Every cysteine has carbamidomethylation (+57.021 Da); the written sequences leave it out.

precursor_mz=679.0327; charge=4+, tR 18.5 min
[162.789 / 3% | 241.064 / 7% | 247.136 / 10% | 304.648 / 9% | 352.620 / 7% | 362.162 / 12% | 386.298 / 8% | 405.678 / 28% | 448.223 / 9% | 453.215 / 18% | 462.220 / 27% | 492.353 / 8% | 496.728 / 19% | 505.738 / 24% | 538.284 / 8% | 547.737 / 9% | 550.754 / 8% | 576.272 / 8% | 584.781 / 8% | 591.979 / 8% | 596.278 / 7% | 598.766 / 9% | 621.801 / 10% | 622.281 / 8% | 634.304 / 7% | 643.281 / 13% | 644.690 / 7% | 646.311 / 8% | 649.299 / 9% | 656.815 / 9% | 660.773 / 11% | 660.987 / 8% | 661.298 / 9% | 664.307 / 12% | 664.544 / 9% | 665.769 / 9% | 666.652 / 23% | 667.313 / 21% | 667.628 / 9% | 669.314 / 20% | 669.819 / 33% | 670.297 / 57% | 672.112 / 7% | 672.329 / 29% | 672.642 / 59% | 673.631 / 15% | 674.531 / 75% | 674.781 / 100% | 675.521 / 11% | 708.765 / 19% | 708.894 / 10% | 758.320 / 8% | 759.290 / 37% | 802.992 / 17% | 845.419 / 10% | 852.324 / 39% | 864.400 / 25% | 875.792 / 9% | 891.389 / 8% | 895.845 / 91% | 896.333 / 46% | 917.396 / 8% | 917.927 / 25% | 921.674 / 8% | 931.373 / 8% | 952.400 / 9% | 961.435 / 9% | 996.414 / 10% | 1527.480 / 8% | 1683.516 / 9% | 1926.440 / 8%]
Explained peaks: y11++ = 708.765, y12++ = 759.290, y13++ = 852.324, y14++ = 895.845, y15++ = 952.400, b4++ = 247.136, b5++ = 304.648, b6++ = 362.162, b7++ = 405.678, b8++ = 462.220, b9++ = 505.738, b10++ = 598.766, b11++ = 649.299, b20+++ = 802.992, b8-H2O++ = 453.215, b9-H2O++ = 496.728, parent-H2O++++ = 674.531, parent-NH3++++ = 674.781
Sequence: RAQHDDSLSWTSCDHHESQECK (probable)
Modifications: only the fixed ones
Molecular formula: C108H161N37O42S2
Error: -0.9 ppm
Intensity explained: 44%
Neutral mass: 2712.102 Da
Order not shown by the fragments: R1-H4, S12-E20, C21-K22

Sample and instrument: Sample conditions: run type: standard. Which fragmentation method? HCD. Source: synthetic peptides.